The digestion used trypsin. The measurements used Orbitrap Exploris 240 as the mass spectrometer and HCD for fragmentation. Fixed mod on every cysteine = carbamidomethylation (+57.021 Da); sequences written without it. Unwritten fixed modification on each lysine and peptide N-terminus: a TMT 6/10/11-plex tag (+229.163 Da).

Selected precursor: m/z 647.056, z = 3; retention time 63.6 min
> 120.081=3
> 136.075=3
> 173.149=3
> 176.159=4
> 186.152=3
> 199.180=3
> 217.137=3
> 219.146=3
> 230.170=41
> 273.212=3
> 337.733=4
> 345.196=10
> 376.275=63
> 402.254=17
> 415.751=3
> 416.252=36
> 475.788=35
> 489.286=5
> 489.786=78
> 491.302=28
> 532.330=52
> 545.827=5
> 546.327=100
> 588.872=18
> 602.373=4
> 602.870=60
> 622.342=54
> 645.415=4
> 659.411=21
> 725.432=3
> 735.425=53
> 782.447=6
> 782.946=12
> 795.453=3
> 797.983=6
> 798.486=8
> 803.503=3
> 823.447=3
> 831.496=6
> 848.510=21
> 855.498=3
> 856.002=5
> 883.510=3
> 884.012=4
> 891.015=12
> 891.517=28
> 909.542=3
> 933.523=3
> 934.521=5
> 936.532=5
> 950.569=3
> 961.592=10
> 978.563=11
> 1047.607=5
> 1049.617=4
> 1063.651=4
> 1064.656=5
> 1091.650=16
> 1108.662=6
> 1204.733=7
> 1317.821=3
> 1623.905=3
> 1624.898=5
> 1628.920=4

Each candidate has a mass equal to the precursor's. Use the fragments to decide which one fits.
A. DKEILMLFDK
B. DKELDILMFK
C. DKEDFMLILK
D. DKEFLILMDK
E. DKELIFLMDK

DKEFLILMDK (D). b and y ions matched to peaks: 8 for A, 7 for B, 7 for C, 20 for D and 14 for E.

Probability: 99%
Peak labels:
- 120.081: Imm-F
- 230.170: cleaved tag
- 345.196: b1
- 376.275: y1
- 415.751: y5-H2O^2
- 416.252: b3^2
- 489.786: b4^2
- 491.302: y2
- 545.827: y7-H2O^2
- 546.327: b5^2
- 602.870: b6^2
- 622.342: y3
- 659.411: b7^2
- 735.425: y4
- 782.447: b9^2
- 782.946: b9^2 M+1
- 797.983: y9^2
- 798.486: y9^2 M+1
- 803.503: a3
- 831.496: b3
- 848.510: y5
- 950.569: a4
- 961.592: y6
- 978.563: b4
- 1063.651: a5
- 1064.656: a5 M+1
- 1091.650: b5
- 1108.662: y7
- 1204.733: b6
- 1317.821: b7